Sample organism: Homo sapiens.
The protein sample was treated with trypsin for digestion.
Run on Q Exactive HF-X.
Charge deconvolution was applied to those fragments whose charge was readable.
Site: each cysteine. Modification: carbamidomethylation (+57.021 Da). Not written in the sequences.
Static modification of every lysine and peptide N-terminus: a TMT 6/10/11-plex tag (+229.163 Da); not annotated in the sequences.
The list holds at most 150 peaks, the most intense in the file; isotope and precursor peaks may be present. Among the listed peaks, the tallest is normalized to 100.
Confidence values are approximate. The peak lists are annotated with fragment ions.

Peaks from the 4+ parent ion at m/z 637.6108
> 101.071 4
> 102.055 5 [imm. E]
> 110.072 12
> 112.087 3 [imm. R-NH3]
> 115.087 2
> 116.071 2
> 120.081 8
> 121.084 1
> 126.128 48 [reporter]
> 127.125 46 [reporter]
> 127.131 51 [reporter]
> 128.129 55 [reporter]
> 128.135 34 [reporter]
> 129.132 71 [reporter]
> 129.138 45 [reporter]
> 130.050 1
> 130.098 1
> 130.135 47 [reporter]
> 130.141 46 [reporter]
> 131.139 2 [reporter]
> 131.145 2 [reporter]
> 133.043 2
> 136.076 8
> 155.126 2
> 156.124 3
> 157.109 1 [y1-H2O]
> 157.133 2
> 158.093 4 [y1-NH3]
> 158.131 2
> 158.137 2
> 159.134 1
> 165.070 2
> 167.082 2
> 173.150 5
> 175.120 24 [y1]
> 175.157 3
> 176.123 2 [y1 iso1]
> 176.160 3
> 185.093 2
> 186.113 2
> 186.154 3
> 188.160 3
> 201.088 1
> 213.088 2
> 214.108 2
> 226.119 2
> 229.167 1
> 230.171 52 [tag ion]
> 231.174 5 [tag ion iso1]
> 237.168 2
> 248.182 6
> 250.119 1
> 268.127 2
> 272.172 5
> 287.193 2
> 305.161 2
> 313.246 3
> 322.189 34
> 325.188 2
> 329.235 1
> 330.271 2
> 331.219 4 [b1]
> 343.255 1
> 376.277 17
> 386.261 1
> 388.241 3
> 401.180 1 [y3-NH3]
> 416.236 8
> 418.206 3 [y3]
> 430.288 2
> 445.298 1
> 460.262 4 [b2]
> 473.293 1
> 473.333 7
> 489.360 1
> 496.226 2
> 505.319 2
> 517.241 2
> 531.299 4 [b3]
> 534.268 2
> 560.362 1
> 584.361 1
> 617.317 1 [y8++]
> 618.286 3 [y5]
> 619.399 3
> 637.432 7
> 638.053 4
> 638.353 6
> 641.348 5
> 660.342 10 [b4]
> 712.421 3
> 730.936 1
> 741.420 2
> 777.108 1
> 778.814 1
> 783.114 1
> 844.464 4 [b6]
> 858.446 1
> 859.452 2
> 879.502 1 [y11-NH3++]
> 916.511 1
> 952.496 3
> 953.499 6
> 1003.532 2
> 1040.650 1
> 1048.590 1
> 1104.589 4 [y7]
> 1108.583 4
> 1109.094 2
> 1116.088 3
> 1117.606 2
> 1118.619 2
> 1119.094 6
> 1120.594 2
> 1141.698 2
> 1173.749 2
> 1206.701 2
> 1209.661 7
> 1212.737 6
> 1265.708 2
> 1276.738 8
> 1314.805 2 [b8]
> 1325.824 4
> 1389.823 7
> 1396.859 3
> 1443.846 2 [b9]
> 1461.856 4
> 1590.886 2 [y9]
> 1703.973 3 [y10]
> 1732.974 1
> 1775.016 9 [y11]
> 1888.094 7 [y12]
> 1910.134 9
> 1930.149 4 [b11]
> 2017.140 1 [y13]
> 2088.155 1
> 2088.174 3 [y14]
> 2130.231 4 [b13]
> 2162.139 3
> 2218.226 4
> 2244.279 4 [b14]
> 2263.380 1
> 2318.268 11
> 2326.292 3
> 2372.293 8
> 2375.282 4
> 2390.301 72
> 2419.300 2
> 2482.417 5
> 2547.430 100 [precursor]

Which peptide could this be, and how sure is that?
TEAEIALKEKEAENER (very high)

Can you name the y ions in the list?
y1, y3, y5, y7, y8, y9, y10, y11, y12, y13 and y14.